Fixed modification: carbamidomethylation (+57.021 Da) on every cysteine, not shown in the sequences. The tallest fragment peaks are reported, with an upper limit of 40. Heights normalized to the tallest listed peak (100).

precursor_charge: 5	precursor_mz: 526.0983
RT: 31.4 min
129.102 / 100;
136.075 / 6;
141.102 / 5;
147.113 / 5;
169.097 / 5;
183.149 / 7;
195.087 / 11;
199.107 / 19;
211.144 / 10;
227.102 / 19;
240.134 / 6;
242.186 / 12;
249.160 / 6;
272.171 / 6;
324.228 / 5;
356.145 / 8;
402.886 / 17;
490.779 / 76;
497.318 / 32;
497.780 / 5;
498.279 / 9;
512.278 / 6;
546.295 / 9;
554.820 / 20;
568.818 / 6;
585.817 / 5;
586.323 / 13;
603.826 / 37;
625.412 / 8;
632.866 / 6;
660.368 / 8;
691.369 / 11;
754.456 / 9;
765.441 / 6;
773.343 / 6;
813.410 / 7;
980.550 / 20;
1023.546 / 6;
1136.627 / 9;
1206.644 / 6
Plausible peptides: {"[+43.0058]-LKPATDKDGKPLLPEPEEKPKPR": "high, 90%"}
Mods: carbamylation on the N-terminus | Chemical formula: C117H196N32O36 | Precursor error: +2.3 ppm | Bonds covered: 8 of 22 | Protein match: Calpastatin (CAST, P20810) | Residues: 341-363 | Neutral mass: 2625.455 Da | Order not fixed by the main ion series: L1-K10, P11-L12, P14-E15, P16-E17, P20-K21, P22-R23
Peak assignments:
129.102 → a1+
141.102 → int PA-CO
169.097 → int PA
183.149 → int PL-CO
199.107 → int PE-CO
211.144 → int PL
227.102 → int PE
249.160 → y4++
272.171 → y2+
324.228 → int PLL
356.145 → int EPE
402.886 → y10+++
490.779 → y8++
497.318 → y4+
546.295 → y9-H2O++
603.826 → y10++
625.412 → y5+
660.368 → y11++
754.456 → y6+
765.441 → y13++
980.550 → y8+
1206.644 → y10+

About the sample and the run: The sample material stems from Homo sapiens. Experimental condition: clinical group: histologically normal; time: fetal; material: heart; extract: basic reversed-phase peptide fractionation; method: basic reversed-phase fractionation, LTQ Orbitrap Elite; fraction: 23. Proteolytic enzyme: trypsin. The data were collected using HCD fragmentation.